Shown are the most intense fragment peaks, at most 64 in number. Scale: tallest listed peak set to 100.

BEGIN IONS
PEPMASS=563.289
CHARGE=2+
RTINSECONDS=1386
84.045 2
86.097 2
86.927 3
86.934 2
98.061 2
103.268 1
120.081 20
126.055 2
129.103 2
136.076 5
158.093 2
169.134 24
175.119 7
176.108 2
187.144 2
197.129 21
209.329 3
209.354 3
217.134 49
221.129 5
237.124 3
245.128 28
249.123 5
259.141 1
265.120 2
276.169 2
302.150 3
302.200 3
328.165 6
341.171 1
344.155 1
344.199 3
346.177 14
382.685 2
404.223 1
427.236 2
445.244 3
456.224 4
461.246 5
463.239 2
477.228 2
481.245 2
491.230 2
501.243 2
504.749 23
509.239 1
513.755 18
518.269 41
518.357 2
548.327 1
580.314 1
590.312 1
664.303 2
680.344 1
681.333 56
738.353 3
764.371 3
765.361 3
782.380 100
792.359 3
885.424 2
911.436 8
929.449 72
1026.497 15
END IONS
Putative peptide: VPFTYGGQTR
ID confidence: near certain
Calculated mass: 1124.5615 Da
Intensity explained: 91%
Fragment ions: 84.045: immonium Q-NH3; 120.081: immonium F; 136.076: immonium Y; 158.093: y1-NH3; 169.134: a2; 175.119: y1; 197.129: b2; 217.134: internal PF-CO; 221.129: internal FT-CO; 237.124: internal TY-CO; 245.128: internal PF; 249.123: internal FT; 259.141: y2-NH3; 265.120: internal TY; 276.169: y2; 328.165: internal PFT-H2O; 341.171: y6++; 344.155: internal GGQT; 344.199: b3; 346.177: internal PFT; 382.685: y7-H2O++; 404.223: y3; 427.236: b4-H2O; 445.244: b4; 456.224: y8-H2O++; 461.246: y4; 501.243: y5-NH3; 504.749: y9-H2O++; 509.239: internal PFTY; 513.755: y9++; 518.269: y5; 664.303: y6-NH3; 681.333: y6; 764.371: y7-H2O; 765.361: y7-NH3; 782.380: y7; 911.436: y8-H2O; 929.449: y8; 1026.497: y9

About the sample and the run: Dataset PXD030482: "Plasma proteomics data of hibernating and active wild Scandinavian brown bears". The specimen is from Ursus arctos arctos. EDTA plasma denatured with deoxycholate, reduced, alkylated, 50K MWCO filtration, permeate trypsin digested, StageTip desalted; nanoLC (C18, 60 min gradient) Q Exactive HF, data-dependent top-20 HCD, positive mode. Recorded for this sample: material: blood plasma (EDTA); extract: 50K MWCO filter permeate. The protease used was trypsin. Recorded with HCD fragmentation (instrument: Q Exactive HF).